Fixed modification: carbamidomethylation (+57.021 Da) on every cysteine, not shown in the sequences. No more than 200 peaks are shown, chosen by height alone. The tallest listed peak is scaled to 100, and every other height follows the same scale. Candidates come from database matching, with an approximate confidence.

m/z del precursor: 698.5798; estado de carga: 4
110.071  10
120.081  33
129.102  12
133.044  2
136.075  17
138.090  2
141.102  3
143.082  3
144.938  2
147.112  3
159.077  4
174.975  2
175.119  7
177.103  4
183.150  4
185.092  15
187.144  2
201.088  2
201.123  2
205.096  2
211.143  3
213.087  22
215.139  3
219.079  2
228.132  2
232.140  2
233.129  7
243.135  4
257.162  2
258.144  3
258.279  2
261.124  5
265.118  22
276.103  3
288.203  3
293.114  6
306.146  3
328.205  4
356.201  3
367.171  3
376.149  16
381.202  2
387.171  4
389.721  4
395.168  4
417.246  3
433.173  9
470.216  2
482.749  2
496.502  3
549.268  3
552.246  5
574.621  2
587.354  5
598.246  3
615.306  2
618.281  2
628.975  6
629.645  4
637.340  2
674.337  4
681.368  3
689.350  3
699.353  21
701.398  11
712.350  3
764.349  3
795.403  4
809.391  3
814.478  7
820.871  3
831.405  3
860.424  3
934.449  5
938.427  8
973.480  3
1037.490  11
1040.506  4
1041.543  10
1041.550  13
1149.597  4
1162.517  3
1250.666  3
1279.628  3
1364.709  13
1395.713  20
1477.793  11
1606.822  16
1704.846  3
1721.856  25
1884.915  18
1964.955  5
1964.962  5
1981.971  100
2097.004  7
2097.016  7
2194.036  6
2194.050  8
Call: EYTGFPDPYDELNTGKGEGVAYRGR
Conf.: almost certain
Alternatives: n/a
Elemental formula: C123H179N33O42 | Theoretical neutral mass: 2790.2885 Da | Mass error: +0.6 ppm | Bonds covered: 15 of 24 | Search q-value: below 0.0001 | Source protein: Myoferlin (MYOF, Q9NZM1) | Location: 512-536 | Order taken from the database: E1-Y2, T3-F5, G15-K16, G17-E18, G19-R23
Peak assignments: 175.119 is y1; 232.140 is y2; 389.721 is y7^2+; 482.749 is y9^2+; 1149.597 is y11; 1250.666 is y12; 1364.709 is y13; 1477.793 is y14; 1606.822 is y15; 1721.856 is y16; 574.621 is y16^3+; 1884.915 is y17; 628.975 is y17^3+; 1981.971 is y18; 2097.004 is y19; 2194.050 is y20; 293.114 is b2; 598.246 is b5; 381.202 is y7-17^2+; 674.337 is y13-17^2+; 795.403 is y15-17^2+; 1704.846 is y16-17; 934.449 is y17-17^2+; 1964.955 is y18-17; 1040.506 is y19-17^2+; 376.149 is b3-18; 433.173 is b4-18; 265.118 is a2; 159.077 is int(TG); 177.103 is int(GF-28); 185.092 is int(PD-28); 205.096 is int(GF); 213.087 is int(PD); 215.139 is int(EL-28); 228.132 is int(LN); 233.129 is int(PY-28); 243.135 is int(EL); 261.124 is int(PY); 306.146 is int(TGF); 618.281 is int(PYDEL); 120.081 is imm. F; 136.075 is imm. Y

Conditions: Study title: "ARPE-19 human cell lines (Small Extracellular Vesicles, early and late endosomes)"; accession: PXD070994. The specimen is from Homo sapiens. Sample details: strain: ARPE-19; material: late endosomes; genotype: wild type. Digestion protease: trypsin. Spectra were acquired on Q Exactive HF.